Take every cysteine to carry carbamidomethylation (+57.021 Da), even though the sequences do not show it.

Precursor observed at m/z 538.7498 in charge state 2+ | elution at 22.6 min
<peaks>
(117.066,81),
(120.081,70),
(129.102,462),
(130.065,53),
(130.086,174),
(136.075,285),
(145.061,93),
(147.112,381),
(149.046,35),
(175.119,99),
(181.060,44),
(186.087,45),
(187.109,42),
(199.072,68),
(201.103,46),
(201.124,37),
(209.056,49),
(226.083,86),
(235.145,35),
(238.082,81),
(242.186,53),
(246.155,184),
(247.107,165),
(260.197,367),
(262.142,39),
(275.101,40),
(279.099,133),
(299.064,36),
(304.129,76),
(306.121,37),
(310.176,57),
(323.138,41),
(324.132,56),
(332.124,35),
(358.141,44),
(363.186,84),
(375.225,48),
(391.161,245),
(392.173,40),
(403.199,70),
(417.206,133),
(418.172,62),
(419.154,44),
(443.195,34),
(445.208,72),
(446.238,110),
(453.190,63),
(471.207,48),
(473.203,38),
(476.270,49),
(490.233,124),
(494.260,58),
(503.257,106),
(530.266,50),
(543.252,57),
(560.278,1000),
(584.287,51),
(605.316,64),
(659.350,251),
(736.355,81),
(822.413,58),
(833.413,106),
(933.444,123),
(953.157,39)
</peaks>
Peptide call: ENPMEITDK
Certainty: very strong
Monoisotopic mass: 1075.4856 Da | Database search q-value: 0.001 | Precursor neutral mass: 1075.485 Da
Interpreted peaks:
129.102 → y1-H2O
130.086 → y1-NH3
147.112 → y1
226.083 → b2-H2O
262.142 → y2
323.138 → b3-H2O
363.186 → y3
417.206 → y7^2
476.270 → y4
605.316 → y5
736.355 → y6
833.413 → y7

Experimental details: Sample details: organism: Plasmodium falciparum. Proteolysis: trypsin. The fragments were produced by HCD.